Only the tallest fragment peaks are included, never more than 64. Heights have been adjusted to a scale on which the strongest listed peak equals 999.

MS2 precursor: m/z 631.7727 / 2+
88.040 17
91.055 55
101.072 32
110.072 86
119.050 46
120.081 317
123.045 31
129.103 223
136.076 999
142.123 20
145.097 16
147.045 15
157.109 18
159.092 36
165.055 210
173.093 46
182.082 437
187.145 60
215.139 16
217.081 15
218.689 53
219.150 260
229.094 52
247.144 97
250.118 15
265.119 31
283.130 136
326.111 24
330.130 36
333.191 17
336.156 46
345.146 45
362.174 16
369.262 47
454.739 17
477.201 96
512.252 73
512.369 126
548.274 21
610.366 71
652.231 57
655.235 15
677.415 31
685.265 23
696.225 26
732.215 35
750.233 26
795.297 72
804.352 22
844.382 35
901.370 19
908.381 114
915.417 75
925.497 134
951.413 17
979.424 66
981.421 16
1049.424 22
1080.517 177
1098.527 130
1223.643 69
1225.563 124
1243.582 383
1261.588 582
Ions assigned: 88.040 immonium D, 120.081 immonium F, 136.076 immonium Y, 182.082 y1, 219.150 a2, 247.144 b2, 330.130 internal VDD, 345.146 y2, 362.174 b3, 477.201 b4, 804.352 b7, 901.370 y7
Best match: FVDDVNNNYY
Match confidence: high, 99%
Calculated monoisotopic mass: 1261.5251 Da; Share of listed intensity explained: 38%; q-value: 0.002; Protein: Nik-related protein kinase (NRK, Q7Z2Y5); Residues: 976-985; Protein's organism: Homo sapiens; Precursor neutral mass: 1261.531 Da

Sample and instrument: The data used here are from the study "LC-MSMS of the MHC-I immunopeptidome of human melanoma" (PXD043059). Sample origin: Homo sapiens. Experimental condition: extract: MHC class I immunoprecipitated peptides. Prep note: protease digestion skipped. What were the spectra measured on? orbitrap.